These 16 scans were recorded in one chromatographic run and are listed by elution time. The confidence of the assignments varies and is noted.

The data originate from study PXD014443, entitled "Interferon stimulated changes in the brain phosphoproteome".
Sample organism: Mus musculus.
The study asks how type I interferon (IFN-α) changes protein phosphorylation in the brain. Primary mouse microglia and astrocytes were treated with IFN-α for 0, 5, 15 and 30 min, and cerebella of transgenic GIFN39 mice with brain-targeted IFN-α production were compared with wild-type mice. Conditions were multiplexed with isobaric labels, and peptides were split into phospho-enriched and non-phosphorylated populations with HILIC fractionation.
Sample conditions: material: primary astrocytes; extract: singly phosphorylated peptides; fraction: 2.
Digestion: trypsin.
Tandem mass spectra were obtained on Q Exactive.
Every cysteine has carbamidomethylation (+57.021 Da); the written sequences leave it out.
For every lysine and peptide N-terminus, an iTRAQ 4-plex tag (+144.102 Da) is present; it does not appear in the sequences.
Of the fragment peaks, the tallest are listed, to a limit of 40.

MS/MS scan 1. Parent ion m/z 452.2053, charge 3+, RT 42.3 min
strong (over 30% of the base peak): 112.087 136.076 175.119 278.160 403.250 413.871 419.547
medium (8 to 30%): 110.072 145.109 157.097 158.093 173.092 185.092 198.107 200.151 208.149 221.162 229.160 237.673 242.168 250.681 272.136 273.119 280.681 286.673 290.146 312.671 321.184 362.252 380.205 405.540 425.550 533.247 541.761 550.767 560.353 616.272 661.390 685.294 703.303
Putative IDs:
* RRDS[+79.9663]YYDR | very strong, 99%
PTMs: phosphorylation on S4
Peak assignments: 112.087 immonium R-NH3, 136.076 immonium Y, 145.109 intact tag, 158.093 y1-NH3, 175.119 y1, 229.160 b2(2+), 272.136 y2-H2O, 273.119 y2-NH3, 278.160 b3-NH3(2+), 286.673 b3(2+), 290.146 y2, 321.184 b4-H3PO4(2+), 419.547 p-H3PO4(3+), 541.761 b7-H3PO4(2+), 616.272 y4, 685.294 y5-H3PO4

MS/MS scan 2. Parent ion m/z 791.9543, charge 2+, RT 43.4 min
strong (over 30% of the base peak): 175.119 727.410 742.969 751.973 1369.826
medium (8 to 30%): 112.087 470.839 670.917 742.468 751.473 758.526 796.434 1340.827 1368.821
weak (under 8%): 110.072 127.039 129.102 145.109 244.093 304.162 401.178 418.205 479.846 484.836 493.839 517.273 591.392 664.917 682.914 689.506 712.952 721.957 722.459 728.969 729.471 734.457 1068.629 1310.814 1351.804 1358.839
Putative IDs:
* KKS[+79.9663]PIVNER | very strong, 99%
PTMs: phosphorylation on S3
Peak assignments: 112.087 immonium R-NH3, 145.109 intact tag, 175.119 y1, 244.093 int. NE, 304.162 y2, 401.178 y3-NH3, 418.205 y3, 484.836 b5-H3PO4(2+), 517.273 y4, 591.392 b7-H3PO4(2+), 689.506 b2, 727.410 y6, 742.969 p-H3PO4(2+), 758.526 b3-H3PO4, 796.434 y7-H3PO4, 1068.629 y8-H3PO4, 1310.814 b8-H3PO4

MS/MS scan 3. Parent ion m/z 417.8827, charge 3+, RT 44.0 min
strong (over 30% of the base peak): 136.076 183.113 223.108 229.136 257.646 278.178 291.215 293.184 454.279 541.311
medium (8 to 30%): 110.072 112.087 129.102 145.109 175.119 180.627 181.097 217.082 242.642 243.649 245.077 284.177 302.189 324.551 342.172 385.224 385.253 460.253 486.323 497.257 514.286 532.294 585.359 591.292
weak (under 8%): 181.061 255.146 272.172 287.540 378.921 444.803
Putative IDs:
* RSS[+79.9663]GVSYK | moderate, 70%
* RS[+79.9663]SGVSYK | very weak, 30%
Peak assignments, taking the likeliest candidate: 112.087 immonium R-NH3, 136.076 immonium Y, 145.109 intact tag, 229.136 b3-H3PO4(2+), 257.646 b4-H3PO4(2+), 291.215 y1, 385.224 p-H3PO4(3+), 454.279 y2, 514.286 b4-H3PO4, 541.311 y3

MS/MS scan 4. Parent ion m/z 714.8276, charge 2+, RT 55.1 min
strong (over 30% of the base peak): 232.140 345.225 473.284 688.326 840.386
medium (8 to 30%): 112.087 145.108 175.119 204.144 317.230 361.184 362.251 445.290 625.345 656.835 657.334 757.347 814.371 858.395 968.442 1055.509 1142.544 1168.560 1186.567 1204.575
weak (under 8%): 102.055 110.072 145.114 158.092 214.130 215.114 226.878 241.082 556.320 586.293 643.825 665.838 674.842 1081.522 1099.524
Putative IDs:
* SIQTS[+79.9663]PTEEGR | very strong, 98%
PTMs: phosphorylation on S5
Peak assignments: 102.055 immonium E, 112.087 immonium R-NH3, 145.108 intact tag, 158.092 y1-NH3, 175.119 y1, 204.144 a1, 214.130 y2-H2O, 215.114 y2-NH3, 232.140 b1, 317.230 a2, 345.225 b2, 361.184 y3, 445.290 a3, 473.284 b3, 556.320 b4-H2O, 665.838 p-H3PO4(2+), 688.326 y6, 757.347 y7-H3PO4, 858.395 y8-H3PO4

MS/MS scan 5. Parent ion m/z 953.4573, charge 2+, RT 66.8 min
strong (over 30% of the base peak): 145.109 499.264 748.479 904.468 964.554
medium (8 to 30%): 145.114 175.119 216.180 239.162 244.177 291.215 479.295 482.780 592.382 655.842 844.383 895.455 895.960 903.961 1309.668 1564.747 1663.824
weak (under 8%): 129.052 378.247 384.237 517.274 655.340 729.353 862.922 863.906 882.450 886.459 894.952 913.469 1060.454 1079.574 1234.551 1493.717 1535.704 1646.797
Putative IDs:
* VAS[+79.9663]DTEDTDRITSK | very strong, 99%
PTMs: phosphorylation on S3
Peak assignments: 145.109 intact tag, 216.180 a1, 244.177 b1, 291.215 y1, 378.247 y2, 384.237 b3-H3PO4, 479.295 y3, 482.780 y7(2+), 499.264 b4-H3PO4, 592.382 y4, 655.340 y10(2+), 729.353 b6-H3PO4, 748.479 y5, 844.383 b7-H3PO4, 904.468 p-H3PO4(2+), 964.554 y7, 1060.454 b9-H3PO4, 1079.574 y8, 1309.668 y10, 1493.717 y12-H3PO4, 1564.747 y13-H3PO4

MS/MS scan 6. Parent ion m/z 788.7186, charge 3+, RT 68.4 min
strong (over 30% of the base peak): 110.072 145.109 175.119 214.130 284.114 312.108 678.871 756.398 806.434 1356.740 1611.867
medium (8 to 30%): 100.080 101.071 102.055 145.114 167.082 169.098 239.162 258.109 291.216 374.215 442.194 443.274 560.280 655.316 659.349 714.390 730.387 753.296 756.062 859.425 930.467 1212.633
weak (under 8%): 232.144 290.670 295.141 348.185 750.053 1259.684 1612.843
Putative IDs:
* S[+79.9663]PSQEPSAPGKAEAVGEQAR | strong, 95%
PTMs: phosphorylation on S1
Peak assignments: 101.071 immonium Q, 102.055 immonium E, 145.109 intact tag, 169.098 int. AP, 175.119 y1, 258.109 int. QE, 284.114 a1, 312.108 b1, 374.215 y3, 442.194 int. PSQE, 560.280 y5, 655.316 b5-H3PO4, 659.349 y6, 678.871 y12(2+), 714.390 y13(2+), 730.387 y7, 753.296 b5, 756.062 p-H3PO4(3+), 756.398 p-H3PO4(3+) iso1, 806.434 y15(2+), 859.425 y8, 930.467 y9, 1259.684 y11, 1356.740 y12, 1611.867 y15

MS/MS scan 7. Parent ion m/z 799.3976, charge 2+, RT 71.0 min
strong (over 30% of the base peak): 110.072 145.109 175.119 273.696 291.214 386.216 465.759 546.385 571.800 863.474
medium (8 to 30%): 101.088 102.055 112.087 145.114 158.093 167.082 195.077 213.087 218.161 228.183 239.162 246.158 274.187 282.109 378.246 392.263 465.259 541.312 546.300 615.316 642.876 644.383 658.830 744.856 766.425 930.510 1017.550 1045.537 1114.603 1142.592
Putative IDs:
* TAS[+79.9663]PPGPPQYSK | very strong, 99%
PTMs: phosphorylation on S3
Peak assignments: 145.109 intact tag, 218.161 a1, 246.158 b1, 274.187 y1-NH3, 291.214 y1, 378.246 y2, 386.216 b3-H3PO4, 541.312 y3, 766.425 y5, 863.474 y6, 1017.550 y8, 1114.603 y9

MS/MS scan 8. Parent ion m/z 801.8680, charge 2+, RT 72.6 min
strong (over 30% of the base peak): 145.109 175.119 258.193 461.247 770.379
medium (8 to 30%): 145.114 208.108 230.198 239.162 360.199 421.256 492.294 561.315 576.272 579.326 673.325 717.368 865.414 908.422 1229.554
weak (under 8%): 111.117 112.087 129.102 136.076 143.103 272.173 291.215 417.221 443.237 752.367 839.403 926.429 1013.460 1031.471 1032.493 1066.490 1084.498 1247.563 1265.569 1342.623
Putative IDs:
* IYASSS[+79.9663]PPDTGQR | strong, 95%
PTMs: phosphorylation on S6
Peak assignments: 112.087 immonium R-NH3, 136.076 immonium Y, 145.109 intact tag, 175.119 y1, 230.198 a1, 258.193 b1, 360.199 y3, 421.256 b2, 443.237 y4-H2O, 461.247 y4, 492.294 b3, 561.315 b4-H2O, 576.272 y5, 579.326 b4, 673.325 y6, 752.367 y7-H2O, 770.379 y7, 839.403 y8-H3PO4, 926.429 y9-H3PO4, 1013.460 y10-H3PO4, 1084.498 y11-H3PO4, 1247.563 y12-H3PO4

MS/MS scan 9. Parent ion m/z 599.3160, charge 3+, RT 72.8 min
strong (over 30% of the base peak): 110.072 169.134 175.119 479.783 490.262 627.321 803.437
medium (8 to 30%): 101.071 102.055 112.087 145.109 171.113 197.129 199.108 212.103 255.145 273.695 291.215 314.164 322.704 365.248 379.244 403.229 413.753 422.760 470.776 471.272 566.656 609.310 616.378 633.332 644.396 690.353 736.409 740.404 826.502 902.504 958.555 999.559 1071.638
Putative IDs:
* KSAS[+79.9663]LSNLHSLDR | weak, 60%
* KS[+79.9663]ASLSNLHSLDR | weak, 40%
Peak assignments, taking the likeliest candidate: 110.072 immonium H, 112.087 immonium R-NH3, 145.109 intact tag, 175.119 y1, 314.164 y5(2+), 322.704 b4-H3PO4(2+), 379.244 b5-H3PO4(2+), 403.229 y3, 422.760 b6-H3PO4(2+), 479.783 b7-H3PO4(2+), 490.262 y4, 566.656 p-H3PO4(3+), 609.310 y5-H2O, 627.321 y5, 644.396 b4-H3PO4, 740.404 y6, 958.555 b7-H3PO4, 1071.638 b8-H3PO4

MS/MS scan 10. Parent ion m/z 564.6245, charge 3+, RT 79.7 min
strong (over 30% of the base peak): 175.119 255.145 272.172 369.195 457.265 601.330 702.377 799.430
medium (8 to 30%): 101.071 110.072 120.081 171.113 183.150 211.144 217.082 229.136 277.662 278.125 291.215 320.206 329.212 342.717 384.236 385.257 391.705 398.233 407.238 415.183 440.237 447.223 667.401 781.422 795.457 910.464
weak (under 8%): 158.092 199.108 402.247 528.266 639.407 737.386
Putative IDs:
* SRS[+79.9663]PLQPTSEIPR | strong, 85%
* S[+79.9663]RSPLQPTSEIPR | very weak, 10%
PTMs: phosphorylation on S3
Peak assignments, taking the likeliest candidate: 101.071 immonium Q, 158.092 y1-NH3, 171.113 int. PT-CO, 175.119 y1, 183.150 int. PL-CO, 199.108 int. PT, 211.144 int. PL, 217.082 int. SE, 229.136 b3-H3PO4(2+), 255.145 y2-NH3, 272.172 y2, 277.662 b4-H3PO4(2+), 278.125 b3(2+), 385.257 y3, 391.705 y7-NH3(2+), 398.233 b6-H3PO4(2+), 415.183 int. PTSE, 447.223 b6(2+), 457.265 b3-H3PO4, 528.266 int. PTSEI, 601.330 y5, 667.401 b5-H3PO4, 702.377 y6, 781.422 y7-H2O, 795.457 b6-H3PO4, 799.430 y7, 910.464 y8-NH3

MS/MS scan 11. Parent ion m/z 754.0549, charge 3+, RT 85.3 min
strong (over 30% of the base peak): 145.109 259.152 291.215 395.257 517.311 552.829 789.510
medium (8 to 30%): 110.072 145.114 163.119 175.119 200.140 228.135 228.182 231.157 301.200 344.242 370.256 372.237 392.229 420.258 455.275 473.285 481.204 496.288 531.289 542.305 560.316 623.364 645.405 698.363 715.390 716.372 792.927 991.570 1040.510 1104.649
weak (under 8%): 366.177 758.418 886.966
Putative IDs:
* NLTSSS[+79.9663]LNDISDKPEK | moderate, 75%
* NLTSS[+79.9663]SLNDISDKPEK | very weak, 20%
Peak assignments, taking the likeliest candidate: 145.109 intact tag, 200.140 int. LN-CO, 228.135 int. LN, 231.157 a1, 259.152 b1, 291.215 y1, 344.242 a2, 370.256 int. KP, 372.237 b2, 395.257 y4(2+), 420.258 y2, 455.275 b3-H2O, 473.285 b3, 496.288 y6(2+), 517.311 y3, 542.305 b4-H2O, 552.829 y7(2+), 560.316 b4, 715.390 y10-NH3(2+), 716.372 b6-H3PO4, 758.418 y11-H3PO4(2+), 789.510 y4, 991.570 y6, 1104.649 y7

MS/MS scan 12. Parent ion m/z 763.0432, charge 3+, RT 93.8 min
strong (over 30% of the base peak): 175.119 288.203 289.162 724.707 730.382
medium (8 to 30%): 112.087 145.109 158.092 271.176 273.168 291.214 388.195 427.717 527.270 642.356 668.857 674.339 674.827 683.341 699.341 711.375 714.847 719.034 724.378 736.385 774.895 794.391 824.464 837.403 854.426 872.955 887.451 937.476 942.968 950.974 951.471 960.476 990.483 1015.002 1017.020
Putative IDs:
* QDRFYPNSGRLS[+79.9663]GPAELR | very strong, 98%
PTMs: phosphorylation on S12
Peak assignments: 112.087 immonium R-NH3, 145.109 intact tag, 158.092 y1-NH3, 175.119 y1, 271.176 y2-NH3, 273.168 b1, 288.203 y2, 388.195 b2, 427.717 b5(2+), 527.270 b3-NH3, 642.356 y6, 674.339 b4-NH3, 674.827 b10-NH3(2+), 683.341 b10(2+), 711.375 y7-H3PO4, 730.382 p-H3PO4(3+), 824.464 y8-H3PO4, 837.403 b5-NH3, 854.426 b5, 951.471 b6

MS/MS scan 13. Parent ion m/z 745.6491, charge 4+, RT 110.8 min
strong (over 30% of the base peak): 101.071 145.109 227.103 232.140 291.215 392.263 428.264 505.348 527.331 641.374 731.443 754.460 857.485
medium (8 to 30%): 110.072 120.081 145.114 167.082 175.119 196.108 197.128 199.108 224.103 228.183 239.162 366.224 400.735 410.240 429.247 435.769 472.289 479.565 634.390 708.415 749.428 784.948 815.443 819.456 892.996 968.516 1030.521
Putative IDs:
* SPVVNLPDKTTGASQLQGS[+79.9663]PEITK | very strong, 99%
PTMs: phosphorylation on S19
Peak assignments: 101.071 immonium Q, 145.109 intact tag, 197.128 int. PV, 199.108 int. PE-CO, 227.103 int. PE, 232.140 b1, 291.215 y1, 366.224 y5(2+), 392.263 y2, 400.735 y6-H3PO4(2+), 410.240 int. PVVN, 428.264 b3, 429.247 y7-H3PO4(2+), 505.348 y3, 527.331 b4, 634.390 y4, 641.374 b5, 731.443 y5, 749.428 b12(2+), 754.460 b6, 784.948 b13(2+), 819.456 b14-H2O(2+), 857.485 y7-H3PO4

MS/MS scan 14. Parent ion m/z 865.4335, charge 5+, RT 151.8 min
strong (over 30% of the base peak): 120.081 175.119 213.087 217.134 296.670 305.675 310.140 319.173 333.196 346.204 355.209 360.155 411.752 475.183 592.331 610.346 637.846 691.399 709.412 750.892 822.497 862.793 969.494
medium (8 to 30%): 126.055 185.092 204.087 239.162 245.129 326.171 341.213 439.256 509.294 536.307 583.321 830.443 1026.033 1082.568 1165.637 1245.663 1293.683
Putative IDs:
* INHTVILDDPFDDPPDLLIPDRS[+79.9663]PEPTKEQLDSGR | strong, 90%
PTMs: phosphorylation on S23
Peak assignments: 120.081 immonium F, 175.119 y1, 185.092 int. DP-CO, 213.087 int. DP, 217.134 int. PF-CO, 245.129 int. PF, 296.670 b4-H2O(2+), 305.675 b4(2+), 310.140 int. DPP, 319.173 y3, 326.171 int. PDL, 346.204 b5-H2O(2+), 355.209 b5(2+), 360.155 int. DPF, 411.752 b6(2+), 439.256 int. PDLL, 475.183 int. DDPF, 509.294 b3, 536.307 int. PPDLL, 583.321 b9(2+), 592.331 b4-H2O, 610.346 b4, 637.846 y10(2+), 691.399 b5-H2O, 709.412 b5, 750.892 y12(2+), 822.497 b6, 969.494 y16-H3PO4(2+), 1026.033 y17-H3PO4(2+), 1165.637 b9, 1245.663 b10-NH3, 1293.683 y22-H3PO4(2+)

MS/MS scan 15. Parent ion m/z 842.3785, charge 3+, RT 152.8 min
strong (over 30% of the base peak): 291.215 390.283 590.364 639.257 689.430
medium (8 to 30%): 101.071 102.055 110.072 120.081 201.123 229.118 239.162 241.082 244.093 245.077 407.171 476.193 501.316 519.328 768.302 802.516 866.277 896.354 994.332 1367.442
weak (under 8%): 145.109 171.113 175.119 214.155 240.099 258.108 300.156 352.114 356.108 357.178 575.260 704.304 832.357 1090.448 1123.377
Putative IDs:
* M[+15.9949]DS[+79.9663]YEQEEDIDQIVAEVK | very strong, 99%
PTMs: oxidation on M1 and phosphorylation on S3
Peak assignments: 101.071 immonium Q, 102.055 immonium E, 145.109 intact tag, 171.113 int. VA, 201.123 int. DI-CO, 229.118 int. DI, 240.099 int. EQ-H2O, 244.093 int. DQ, 245.077 int. ED, 258.108 int. EQ, 291.215 y1, 300.156 int. VAE, 357.178 int. IDQ, 390.283 y2, 407.171 b2, 476.193 b3-H3PO4, 501.316 y3-H2O, 519.328 y3, 590.364 y4, 639.257 b4-H3PO4, 689.430 y5, 768.302 b5-H3PO4, 802.516 y6, 866.277 b5, 896.354 b6-H3PO4, 994.332 b6, 1123.377 b7, 1367.442 b9

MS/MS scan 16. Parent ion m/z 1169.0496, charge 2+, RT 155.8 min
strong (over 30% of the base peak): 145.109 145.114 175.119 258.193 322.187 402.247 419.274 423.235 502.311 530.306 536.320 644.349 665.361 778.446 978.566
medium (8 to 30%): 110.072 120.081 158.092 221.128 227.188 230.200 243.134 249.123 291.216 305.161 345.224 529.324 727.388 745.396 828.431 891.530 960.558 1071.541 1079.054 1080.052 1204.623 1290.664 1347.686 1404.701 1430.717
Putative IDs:
* LSGQNTM[+15.9949]GS[+79.9663]QDSLLEITFR | strong, 95%
PTMs: oxidation on M7 and phosphorylation on S9
Peak assignments: 120.081 immonium F, 145.109 intact tag, 158.092 y1-NH3, 175.119 y1, 221.128 int. TF-CO, 230.200 a1, 243.134 int. LE, 249.123 int. TF, 258.193 b1, 305.161 y2-NH3, 322.187 y2, 345.224 b2, 402.247 b3, 423.235 y3, 502.311 a4, 530.306 b4, 536.320 y4, 644.349 b5, 665.361 y5, 727.388 b6-H2O, 745.396 b6, 778.446 y6, 828.431 b7-CH4SO, 891.530 y7, 960.558 y8-H2O, 978.566 y8, 1204.623 y10-NH3, 1290.664 y11-H3PO4, 1347.686 y12-H3PO4